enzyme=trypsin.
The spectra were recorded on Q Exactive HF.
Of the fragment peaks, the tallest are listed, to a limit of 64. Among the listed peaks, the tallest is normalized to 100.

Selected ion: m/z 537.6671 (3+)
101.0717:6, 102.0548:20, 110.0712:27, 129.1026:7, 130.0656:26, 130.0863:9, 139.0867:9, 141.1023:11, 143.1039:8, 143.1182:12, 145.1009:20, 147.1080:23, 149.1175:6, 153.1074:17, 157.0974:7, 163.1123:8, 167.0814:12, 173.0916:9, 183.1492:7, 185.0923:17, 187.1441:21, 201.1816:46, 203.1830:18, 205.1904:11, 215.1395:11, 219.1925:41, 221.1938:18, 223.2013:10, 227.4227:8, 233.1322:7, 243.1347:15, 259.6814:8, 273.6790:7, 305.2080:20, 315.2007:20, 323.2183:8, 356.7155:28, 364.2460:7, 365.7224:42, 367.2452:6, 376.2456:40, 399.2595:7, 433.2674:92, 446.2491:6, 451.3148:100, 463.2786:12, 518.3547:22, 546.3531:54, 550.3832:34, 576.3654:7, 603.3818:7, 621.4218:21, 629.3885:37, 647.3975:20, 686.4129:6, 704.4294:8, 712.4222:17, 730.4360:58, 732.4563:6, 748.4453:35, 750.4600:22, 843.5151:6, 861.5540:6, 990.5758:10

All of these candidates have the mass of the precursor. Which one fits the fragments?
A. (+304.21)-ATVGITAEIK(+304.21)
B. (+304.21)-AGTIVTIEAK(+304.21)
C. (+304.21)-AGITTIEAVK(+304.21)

Answer: C
Matched b and y ion counts: 4 for A, 4 for B and 10 for C.

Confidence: almost certain
Labelled peaks:
451.31 → y_1
550.38 → y_2
621.42 → y_3
750.46 → y_4
376.25 → b_1
433.27 → b_2
546.35 → b_3
647.40 → b_4
748.45 → b_5
990.58 → b_7
732.46 → y_4-H2O
629.39 → b_4-H2O
730.44 → b_5-H2O
843.52 → b_6-H2O
518.35 → a_3
187.14 → internal IT-CO
215.14 → internal IT
102.05 → imm(E)
305.21 → cleaved tag